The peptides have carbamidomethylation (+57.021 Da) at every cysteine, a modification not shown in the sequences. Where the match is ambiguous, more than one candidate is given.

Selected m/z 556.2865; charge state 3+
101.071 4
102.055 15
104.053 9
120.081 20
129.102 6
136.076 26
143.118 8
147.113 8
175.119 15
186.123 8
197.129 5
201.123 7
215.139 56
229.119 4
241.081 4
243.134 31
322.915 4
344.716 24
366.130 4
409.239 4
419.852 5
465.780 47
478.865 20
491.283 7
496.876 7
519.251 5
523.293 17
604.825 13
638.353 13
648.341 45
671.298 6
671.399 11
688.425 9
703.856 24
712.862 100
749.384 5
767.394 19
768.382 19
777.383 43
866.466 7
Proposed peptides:
#1 LEESYDLEPFLRR (0.99)
PTMs: none
Molecular formula: C75H115N19O24
Intensity explained: 78%
Source protein: Serpin B8 (SERPINB8, P50452)
Observed mass: 1665.838 Da
Assignments:
102.06 imm(E)
120.08 imm(F)
136.08 imm(Y)
175.12 y1
201.12 int(DL-CO)
215.14 a2
229.12 int(DL)
243.13 b2
344.72 y5(2+)
366.13 int(SYD)
409.24 y6(2+)
465.78 y7(2+)
523.29 y8(2+)
604.83 y9(2+)
648.34 y10(2+)
671.40 y5-NH3
688.43 y5
703.86 y11-H2O(2+)
712.86 y11(2+)
768.38 y12-H2O(2+)
777.38 y12(2+)

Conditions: The sample was obtained from Homo sapiens. The protein sample was treated with trypsin for digestion. Fragmentation technique: HCD.